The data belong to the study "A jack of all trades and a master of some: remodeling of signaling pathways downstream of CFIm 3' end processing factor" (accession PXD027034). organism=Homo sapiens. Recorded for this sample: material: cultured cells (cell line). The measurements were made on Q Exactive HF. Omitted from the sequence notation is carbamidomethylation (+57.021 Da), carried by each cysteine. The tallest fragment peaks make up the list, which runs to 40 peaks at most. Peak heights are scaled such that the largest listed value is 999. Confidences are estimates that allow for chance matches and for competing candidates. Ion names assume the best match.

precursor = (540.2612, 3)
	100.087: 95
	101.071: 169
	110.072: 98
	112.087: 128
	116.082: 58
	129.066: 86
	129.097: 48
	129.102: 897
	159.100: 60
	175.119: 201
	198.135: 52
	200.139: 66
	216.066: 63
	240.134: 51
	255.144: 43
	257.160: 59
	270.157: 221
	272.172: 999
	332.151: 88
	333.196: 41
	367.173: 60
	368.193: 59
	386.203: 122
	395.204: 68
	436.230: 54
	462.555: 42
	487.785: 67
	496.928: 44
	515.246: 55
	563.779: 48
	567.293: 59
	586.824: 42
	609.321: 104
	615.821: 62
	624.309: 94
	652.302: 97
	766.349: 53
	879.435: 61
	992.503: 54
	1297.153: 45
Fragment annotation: none
Interpretation: unidentified
Measured neutral mass: 1617.762 Da